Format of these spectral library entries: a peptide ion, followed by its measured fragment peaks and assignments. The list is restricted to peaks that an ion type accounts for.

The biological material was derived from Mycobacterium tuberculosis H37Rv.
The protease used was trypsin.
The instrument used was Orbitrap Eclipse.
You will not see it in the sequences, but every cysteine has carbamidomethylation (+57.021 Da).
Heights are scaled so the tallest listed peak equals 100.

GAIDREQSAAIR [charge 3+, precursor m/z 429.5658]
pk 129.07 8 "b2"
pk 158.09 10 "y1-NH3"
pk 175.12 48 "y1"
pk 271.18 8 "y2-NH3"
pk 288.20 6 "y2"
pk 342.21 3 "y3-NH3"
pk 359.24 18 "y3"
pk 457.25 17 "y8-NH3++"
pk 465.76 44 "y8++"
pk 501.24 5 "internal REQS"
pk 514.27 14 "y9-H2O++"
pk 514.76 19 "y9-NH3++"
pk 517.31 27 "y5"
pk 523.27 100 "y9++"
pk 570.81 7 "y10-H2O++"
pk 571.31 12 "y10-NH3++"
pk 579.82 82 "y10++"
pk 614.33 4 "a6"
pk 628.34 6 "y6-NH3"
pk 642.32 5 "b6"
pk 645.37 10 "y6"
pk 756.40 6 "y7-H2O"
pk 774.41 11 "y7"
pk 1028.51 5 "y9-NH3"
Assignment confidence: near certain, 99%

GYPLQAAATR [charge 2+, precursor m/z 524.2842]
pk 136.08 24 "immonium Y"
pk 175.12 51 "y1"
pk 193.10 38 "a2"
pk 300.17 9 "y6-H2O++"
pk 339.20 19 "internal PLQ"
pk 414.24 46 "y8++"
pk 418.24 17 "y4"
pk 489.28 49 "y5"
pk 600.31 17 "y6-NH3"
pk 617.34 100 "y6"
pk 630.32 12 "b6"
pk 730.42 45 "y7"
pk 827.48 60 "y8"
Assignment confidence: near certain, 99%